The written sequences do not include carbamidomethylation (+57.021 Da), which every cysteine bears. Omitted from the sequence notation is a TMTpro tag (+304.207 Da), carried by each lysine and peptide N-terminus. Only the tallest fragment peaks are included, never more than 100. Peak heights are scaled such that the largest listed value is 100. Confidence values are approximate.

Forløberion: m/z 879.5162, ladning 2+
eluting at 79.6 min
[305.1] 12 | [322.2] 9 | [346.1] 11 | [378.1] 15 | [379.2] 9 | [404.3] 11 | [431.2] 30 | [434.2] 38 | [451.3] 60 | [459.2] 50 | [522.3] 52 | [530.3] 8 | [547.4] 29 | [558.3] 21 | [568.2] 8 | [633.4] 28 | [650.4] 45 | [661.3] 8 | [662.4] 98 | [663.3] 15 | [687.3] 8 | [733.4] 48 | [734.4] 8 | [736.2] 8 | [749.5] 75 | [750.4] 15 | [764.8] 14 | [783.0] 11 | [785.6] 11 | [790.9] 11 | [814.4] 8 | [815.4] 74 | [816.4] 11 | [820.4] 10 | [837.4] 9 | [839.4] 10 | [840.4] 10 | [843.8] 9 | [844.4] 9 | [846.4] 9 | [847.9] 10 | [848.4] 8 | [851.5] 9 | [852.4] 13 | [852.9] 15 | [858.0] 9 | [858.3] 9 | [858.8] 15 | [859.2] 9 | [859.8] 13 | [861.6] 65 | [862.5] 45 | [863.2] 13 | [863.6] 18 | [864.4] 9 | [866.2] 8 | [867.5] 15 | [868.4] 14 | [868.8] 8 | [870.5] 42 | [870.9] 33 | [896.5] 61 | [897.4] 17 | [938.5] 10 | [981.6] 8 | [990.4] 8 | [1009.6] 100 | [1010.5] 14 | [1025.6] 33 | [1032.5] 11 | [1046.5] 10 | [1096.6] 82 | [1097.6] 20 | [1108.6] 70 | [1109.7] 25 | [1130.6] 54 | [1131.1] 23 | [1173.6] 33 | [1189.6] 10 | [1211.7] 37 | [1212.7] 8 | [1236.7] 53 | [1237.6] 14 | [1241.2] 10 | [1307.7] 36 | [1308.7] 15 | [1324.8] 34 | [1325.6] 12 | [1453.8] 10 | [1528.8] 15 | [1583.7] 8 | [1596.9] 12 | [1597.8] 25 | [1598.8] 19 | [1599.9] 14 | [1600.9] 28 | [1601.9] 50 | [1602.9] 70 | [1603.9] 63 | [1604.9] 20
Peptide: EIDAYIVQAK
ID confidence: high, 99%
Formula: C68[13C]14H134N14[15N]4O23 | Share of listed intensity explained: 49% | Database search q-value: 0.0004 | Taxon: Homo sapiens
Assigned peaks:
434.2: b1
451.3: y1
522.3: y2
547.4: b2
633.4: y3-NH3
650.4: y3
662.4: b3
663.3: b3 iso1
733.4: b4
734.4: b4 iso1
749.5: y4
750.4: y4 iso1
870.5: precursor-H2O 2+
896.5: b5
897.4: b5 iso1
981.6: a6
1009.6: b6
1010.5: b6 iso1
1025.6: y6
1096.6: y7
1097.6: y7 iso1
1108.6: b7
1109.7: b7 iso1
1211.7: y8
1212.7: y8 iso1
1236.7: b8
1237.6: b8 iso1
1307.7: b9
1308.7: b9 iso1
1324.8: y9
1325.6: y9 iso1

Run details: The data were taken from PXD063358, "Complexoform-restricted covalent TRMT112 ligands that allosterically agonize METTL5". The biological material was derived from Homo sapiens. Conditions of this sample: strain: Ramos; material: cells; extract: streptavidin enrichment of probe-labelled proteins (protein-directed ABPP); method: TMT multiplex, MS3, Orbitrap; multiplexed conditions: DMSO or competitors FWG-1A, FWG-1B, FWG-2A, FWG-2B (50 µM, 3 h) followed by alkyne probes FWG-3A, FWG-3B, FWG-4A, FWG-4B (10 µM, 1 h); fraction: 07. Protease used: trypsin. Method used for fragmentation: CID. Expect fragment mass errors of up to 0.5 m/z.